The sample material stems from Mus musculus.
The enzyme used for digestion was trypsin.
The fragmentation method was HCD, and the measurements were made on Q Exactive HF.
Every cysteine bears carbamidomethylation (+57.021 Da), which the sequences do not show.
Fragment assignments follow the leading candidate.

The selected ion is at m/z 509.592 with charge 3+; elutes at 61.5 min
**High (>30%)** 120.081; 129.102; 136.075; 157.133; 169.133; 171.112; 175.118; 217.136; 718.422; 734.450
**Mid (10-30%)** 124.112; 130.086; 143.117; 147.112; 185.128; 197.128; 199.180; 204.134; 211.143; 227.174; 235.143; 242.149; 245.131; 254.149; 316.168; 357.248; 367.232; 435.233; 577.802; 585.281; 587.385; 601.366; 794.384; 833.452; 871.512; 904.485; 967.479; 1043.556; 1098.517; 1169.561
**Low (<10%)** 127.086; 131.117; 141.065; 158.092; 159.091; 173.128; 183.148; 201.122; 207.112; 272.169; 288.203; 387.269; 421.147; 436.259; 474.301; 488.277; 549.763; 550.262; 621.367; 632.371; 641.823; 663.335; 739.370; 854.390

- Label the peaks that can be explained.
  y1-H2O+ (129.102), y1-NH3+ (130.086), immonium Y (136.075), y1+ (147.112), y2+ (204.134), a2+ (217.136), b2+ (245.131), int MIA (316.168), y9++ (549.763), y9++ 13C (550.262), y10++ (585.281), y11++ (641.823), y6+ (739.370), y7+ (854.390), y8+ (967.479), y9+ (1098.517), y10+ (1169.561)

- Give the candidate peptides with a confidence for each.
  IMIAMLDRDYTGK
Certainty: 99%
Next best: n/a

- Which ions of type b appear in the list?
  b2.